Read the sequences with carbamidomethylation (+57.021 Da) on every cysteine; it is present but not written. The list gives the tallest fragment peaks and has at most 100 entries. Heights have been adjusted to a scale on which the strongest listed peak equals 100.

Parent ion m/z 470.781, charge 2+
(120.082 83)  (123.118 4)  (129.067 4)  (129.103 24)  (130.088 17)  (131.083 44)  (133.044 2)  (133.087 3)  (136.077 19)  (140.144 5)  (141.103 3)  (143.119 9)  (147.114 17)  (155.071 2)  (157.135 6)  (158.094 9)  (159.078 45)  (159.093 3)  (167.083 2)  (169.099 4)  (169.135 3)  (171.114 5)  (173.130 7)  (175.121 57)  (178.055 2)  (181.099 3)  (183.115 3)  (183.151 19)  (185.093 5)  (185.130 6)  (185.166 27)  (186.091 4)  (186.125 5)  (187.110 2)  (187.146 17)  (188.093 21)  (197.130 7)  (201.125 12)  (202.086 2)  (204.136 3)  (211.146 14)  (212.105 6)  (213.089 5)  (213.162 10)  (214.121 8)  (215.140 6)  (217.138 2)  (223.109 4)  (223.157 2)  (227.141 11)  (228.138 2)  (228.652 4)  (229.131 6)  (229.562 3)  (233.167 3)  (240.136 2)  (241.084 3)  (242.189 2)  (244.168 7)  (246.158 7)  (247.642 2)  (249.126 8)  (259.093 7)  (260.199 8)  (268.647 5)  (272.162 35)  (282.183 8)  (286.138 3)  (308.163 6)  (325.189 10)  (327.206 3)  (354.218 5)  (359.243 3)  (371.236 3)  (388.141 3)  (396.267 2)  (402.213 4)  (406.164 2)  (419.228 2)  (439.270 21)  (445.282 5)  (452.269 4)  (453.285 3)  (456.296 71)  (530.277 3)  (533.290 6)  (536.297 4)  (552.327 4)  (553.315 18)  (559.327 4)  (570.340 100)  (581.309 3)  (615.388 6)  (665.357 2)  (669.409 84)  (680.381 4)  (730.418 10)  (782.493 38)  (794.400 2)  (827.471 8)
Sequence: SALVNPLAR
Conf.: 0.99
Runners-up: nothing close
PTMs: none
Elemental formula: C41H73N13O12
Theoretical neutral mass: 939.5502 Da
Peptide ends: one end was not made by the enzyme
Residues the ladder does not order: S1-A2
Peak assignments: 131.083 = a2; 157.135 = int AL-CO; 158.094 = y1-NH3; 159.078 = b2; 175.121 = y1; 183.151 = int PL-CO; 185.130 = int AL; 185.166 = int LV-CO; 186.125 = int VN-CO; 211.146 = int PL; 212.105 = int NP; 213.162 = int LV; 214.121 = int VN; 228.652 = y4²⁺; 229.131 = y2-NH3; 244.168 = a3; 246.158 = y2; 272.162 = b3; 282.183 = int PLA; 325.189 = int NPL; 327.206 = int LVN; 359.243 = y3; 371.236 = b4; 439.270 = y4-NH3; 456.296 = y4; 553.315 = y5-NH3; 570.340 = y5; 669.409 = y6; 782.493 = y7

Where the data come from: Sample species: Homo sapiens. Experimental condition: strain: Jurkat clone E6-1; material: cells; medium: RPMI-1640 with 10% FBS. Protein digestion was performed with trypsin. Analysis was carried out on Q Exactive. Fragment peaks have been charge-reduced to 1+ wherever their charge could be determined.